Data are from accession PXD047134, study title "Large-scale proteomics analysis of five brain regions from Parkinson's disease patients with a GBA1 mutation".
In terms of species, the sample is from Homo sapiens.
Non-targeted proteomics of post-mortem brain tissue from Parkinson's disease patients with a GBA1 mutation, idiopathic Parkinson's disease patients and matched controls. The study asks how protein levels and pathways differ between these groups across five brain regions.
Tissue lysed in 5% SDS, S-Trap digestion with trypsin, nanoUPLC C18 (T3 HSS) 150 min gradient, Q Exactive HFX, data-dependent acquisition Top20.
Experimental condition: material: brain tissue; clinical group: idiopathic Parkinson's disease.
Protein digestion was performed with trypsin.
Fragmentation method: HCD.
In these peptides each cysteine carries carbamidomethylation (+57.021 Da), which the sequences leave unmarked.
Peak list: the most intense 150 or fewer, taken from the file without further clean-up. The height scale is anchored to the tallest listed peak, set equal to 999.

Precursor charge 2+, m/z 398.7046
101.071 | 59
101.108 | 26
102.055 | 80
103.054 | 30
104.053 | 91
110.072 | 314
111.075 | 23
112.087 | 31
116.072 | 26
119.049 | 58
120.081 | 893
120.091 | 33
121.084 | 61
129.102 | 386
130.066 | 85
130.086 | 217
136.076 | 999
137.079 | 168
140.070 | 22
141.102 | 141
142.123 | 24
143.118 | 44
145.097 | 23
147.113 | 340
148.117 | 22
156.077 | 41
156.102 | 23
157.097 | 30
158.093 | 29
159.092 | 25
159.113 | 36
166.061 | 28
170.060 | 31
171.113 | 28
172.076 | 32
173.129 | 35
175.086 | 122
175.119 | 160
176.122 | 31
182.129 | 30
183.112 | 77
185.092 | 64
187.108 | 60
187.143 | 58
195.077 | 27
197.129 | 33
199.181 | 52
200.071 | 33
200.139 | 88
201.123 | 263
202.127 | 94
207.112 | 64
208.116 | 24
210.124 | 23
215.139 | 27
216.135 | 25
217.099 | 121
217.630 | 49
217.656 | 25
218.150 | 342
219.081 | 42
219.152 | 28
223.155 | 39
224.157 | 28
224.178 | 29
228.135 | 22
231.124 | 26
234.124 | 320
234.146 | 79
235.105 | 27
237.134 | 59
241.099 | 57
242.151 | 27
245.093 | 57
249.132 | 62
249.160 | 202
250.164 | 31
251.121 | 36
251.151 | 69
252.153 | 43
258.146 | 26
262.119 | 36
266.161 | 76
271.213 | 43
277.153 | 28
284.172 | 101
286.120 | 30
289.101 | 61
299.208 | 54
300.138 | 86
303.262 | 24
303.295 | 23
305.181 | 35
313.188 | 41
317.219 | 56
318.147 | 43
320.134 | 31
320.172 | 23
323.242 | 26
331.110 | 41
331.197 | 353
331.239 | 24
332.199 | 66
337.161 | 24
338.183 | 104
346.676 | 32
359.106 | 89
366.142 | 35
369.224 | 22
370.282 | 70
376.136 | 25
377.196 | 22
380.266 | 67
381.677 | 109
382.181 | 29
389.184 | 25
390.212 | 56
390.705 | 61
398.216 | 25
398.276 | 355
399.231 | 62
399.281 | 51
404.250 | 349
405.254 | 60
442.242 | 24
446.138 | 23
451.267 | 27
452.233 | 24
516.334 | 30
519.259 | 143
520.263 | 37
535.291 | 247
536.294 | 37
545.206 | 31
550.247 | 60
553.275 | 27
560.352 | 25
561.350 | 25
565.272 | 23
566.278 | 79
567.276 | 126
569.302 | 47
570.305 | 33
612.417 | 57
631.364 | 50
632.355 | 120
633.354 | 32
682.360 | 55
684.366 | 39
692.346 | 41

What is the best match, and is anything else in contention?
NFMSVAK (prob. 0.99)

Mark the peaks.
147.113 (y1), 218.150 (y2), 317.219 (y3), 404.250 (y4), 535.291 (y5), 682.360 (y6), 262.119 (b2), 129.102 (y1-H2O), 130.086 (y1-NH3), 200.139 (y2-H2O), 201.123 (y2-NH3), 299.208 (y3-H2O), 245.093 (b2-NH3), 376.136 (b3-NH3), 234.124 (a2), 258.146 (internal SVA), 300.138 (internal MSV-H2O), 318.147 (internal MSV), 389.184 (internal MSVA), 101.108 (K immonium), 104.053 (M immonium), 120.081 (F immonium), 121.084 (F immonium isotope), 148.117 (y1 isotope), 202.127 (y2-NH3 isotope), 219.152 (y2 isotope), 405.254 (y4 isotope), 536.294 (y5 isotope)